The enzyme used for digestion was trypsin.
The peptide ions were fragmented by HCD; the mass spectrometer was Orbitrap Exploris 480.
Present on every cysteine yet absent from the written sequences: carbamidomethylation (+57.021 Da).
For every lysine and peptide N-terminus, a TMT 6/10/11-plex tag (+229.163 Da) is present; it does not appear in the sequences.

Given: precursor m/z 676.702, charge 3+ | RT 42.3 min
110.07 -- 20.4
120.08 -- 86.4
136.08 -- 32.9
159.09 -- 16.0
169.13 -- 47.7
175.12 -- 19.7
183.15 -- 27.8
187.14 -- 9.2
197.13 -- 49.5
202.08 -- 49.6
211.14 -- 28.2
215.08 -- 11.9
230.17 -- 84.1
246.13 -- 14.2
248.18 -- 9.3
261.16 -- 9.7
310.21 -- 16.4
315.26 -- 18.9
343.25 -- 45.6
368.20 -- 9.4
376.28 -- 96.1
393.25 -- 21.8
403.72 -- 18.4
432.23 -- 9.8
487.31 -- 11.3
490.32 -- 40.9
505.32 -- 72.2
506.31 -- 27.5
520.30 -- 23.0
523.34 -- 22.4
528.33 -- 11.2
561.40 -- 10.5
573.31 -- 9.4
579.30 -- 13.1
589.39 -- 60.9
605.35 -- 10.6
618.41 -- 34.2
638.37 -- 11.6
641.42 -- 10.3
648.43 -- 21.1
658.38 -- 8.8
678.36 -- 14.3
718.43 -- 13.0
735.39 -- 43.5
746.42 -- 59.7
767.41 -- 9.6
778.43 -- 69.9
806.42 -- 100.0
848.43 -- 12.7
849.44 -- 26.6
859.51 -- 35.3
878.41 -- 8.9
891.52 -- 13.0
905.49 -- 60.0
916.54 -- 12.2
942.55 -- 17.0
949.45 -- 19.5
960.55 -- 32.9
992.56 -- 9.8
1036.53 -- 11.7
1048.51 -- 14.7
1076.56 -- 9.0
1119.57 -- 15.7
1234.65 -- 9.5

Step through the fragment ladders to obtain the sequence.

Neutral mass 2027.084 Da (precursor m/z 676.702, 3+).

y fragments, read from the C-terminus, starting with one water and one proton (19.018):
y1 376.28: +357.26 = K(+229.16)
y2 505.32: +129.04 = E
y3 618.41: +113.09 = L/I
y4 778.43: +160.02 = C(+57.02)
y5 891.52: +113.09 = L/I
y6 992.56: +101.04 = T
Going from the last y ion to the whole peptide (MH+): 1035.53 = residues left unassigned

With a proton (1.007) as the starting point, the b ladder from the N-terminus reads:
b2 432.23: +431.22 = possibly A + M, or D + S, after taking off the terminal +229.16
b3 579.30: +147.07 = F
b4 678.36: +99.06 = V
b5 735.39: +57.03 = G
b6 806.42: +71.03 = A
b7 905.49: +99.07 = V
b8 1036.53: +131.04 = M

These steps get as far as <431.22>FVGAVMTLCLEK, leaving the gaps open. Any L could be I.

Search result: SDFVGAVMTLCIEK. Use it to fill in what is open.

[TMT6plex]-SD accounts for the 431.22 gap (calc. 431.222).
Its calculated mass is 2027.084 Da, and the precursor gives 2027.084.

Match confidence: very strong, 99%
Annotation: y1 at 376.28, y2 at 505.32, y3 at 618.41, y4 at 778.43, y5 at 891.52, y6 at 992.56, b2 at 432.23, b3 at 579.30, b4 at 678.36, b5 at 735.39, b6 at 806.42, b7 at 905.49, b8 at 1036.53, y2-H2O at 487.31, b9-H2O at 1119.57, F immonium at 120.08, intact tag at 230.17